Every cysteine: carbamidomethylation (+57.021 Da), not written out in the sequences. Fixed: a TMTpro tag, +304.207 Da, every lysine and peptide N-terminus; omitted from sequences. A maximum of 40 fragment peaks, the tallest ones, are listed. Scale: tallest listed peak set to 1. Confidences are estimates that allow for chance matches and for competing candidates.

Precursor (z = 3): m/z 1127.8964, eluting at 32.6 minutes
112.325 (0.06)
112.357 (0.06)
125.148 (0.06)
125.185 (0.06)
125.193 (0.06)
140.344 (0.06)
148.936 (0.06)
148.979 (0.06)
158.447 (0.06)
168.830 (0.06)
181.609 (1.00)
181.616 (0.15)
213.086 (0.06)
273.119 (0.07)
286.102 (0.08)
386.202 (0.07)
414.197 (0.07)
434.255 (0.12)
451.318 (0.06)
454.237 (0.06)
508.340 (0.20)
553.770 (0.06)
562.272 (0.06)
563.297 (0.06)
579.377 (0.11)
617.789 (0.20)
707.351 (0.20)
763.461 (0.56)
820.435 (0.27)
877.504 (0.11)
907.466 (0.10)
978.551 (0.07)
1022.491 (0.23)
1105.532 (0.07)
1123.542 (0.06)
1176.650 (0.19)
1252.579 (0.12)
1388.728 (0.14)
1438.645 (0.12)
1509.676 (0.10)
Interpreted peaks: 451.318 is y1; 508.340 is y2; 579.377 is y3; 763.461 is y5; 877.504 is y6; 978.551 is y7; 1176.650 is y9; 1388.728 is y11; 434.255 is b1; 563.297 is b2; 707.351 is b4; 820.435 is b5; 907.466 is b6; 1022.491 is b7; 1123.542 is b8; 1252.579 is b9; 1438.645 is b11; 1509.676 is b12; 1105.532 is b8-H2O; 213.086 is internal PD; 273.119 is internal SGQ; 386.202 is internal SGQL; 414.197 is internal PTTN
Ranked matches:
1. EEGSLSDTEADAVSGQLPDPTTNPSAGK: very high
Chemical formula: C129[13C]14H231N33[15N]4O56; Bonds covered: 18 of 27; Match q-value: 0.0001; From protein: Leucine-rich repeat-containing protein 47 (LRRC47, Q8N1G4); Species: Homo sapiens

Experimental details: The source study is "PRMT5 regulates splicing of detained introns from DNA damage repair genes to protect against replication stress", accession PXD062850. organism=Homo sapiens. Experimental condition: material: Merkel cell carcinoma cells. Protein digestion was performed with trypsin. Spectra were recorded on Orbitrap Eclipse using HCD fragmentation.